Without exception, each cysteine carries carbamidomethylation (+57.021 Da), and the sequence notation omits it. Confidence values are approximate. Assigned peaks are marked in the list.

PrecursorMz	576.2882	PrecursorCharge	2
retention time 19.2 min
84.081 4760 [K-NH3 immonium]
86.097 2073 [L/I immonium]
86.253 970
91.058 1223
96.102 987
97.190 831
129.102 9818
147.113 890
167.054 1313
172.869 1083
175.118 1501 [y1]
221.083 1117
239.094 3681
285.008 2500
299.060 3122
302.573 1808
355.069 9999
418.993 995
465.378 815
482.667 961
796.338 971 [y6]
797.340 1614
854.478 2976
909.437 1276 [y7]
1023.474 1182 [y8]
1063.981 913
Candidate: KNLETDFER [highly likely, 90%]
Modifications: none
Elemental formula: C49H78N14O18
Precursor mass error: -0.0 ppm
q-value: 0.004
Neutral mass: 1150.562 Da
Order not fixed by the main ion series: E4-E8

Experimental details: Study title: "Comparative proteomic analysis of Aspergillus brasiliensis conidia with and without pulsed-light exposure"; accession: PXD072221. The sample was sourced from Aspergillus brasiliensis CBS 101740. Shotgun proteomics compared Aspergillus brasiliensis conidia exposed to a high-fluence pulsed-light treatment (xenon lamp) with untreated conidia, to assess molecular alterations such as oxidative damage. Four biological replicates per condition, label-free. Recorded for this sample: strain: CBS 101740; material: conidia; treatment: pulsed light; dose: 1.24 J/cm2. Peptides were generated by digestion with trypsin. The instrument used was Q Exactive HF.